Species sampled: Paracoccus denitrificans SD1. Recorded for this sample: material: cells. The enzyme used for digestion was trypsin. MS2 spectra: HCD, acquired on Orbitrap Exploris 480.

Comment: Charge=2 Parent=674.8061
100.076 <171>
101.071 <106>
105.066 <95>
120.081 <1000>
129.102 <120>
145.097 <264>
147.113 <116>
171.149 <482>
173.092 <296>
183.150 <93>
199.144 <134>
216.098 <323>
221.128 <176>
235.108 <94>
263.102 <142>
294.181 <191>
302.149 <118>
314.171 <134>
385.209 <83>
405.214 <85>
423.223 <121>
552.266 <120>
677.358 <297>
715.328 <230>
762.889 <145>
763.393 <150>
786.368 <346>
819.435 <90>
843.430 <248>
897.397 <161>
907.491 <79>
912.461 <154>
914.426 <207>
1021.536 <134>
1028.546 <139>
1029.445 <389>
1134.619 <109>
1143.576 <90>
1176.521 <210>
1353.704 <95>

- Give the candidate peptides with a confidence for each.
  ATFDQAYEEFK (prob. 99%)

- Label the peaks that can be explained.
  - 120.08: immonium F
- 1029.45: y8
- 786.37: y6
- 173.09: b2
- 145.10: a2
- 715.33: y5
- 1176.52: y9
- 914.43: y7
- 294.18: y2
- 897.40: y7-NH3
- 263.10: int FD
- 423.22: y3
- 129.10: y1-H2O
- 552.27: y4
- 302.15: b3-H2O
- 147.11: y1
- 101.07: immonium Q
- 235.11: int AY
- 405.21: y3-H2O
Apparently also in the isolation window: VVDALGNPIDGKGPLNASER/3 at m/z 674.69, with b2 199.14, b3 314.17, b4 385.21, y8 843.43, y10 1028.55, y11 1143.58, y13 1353.70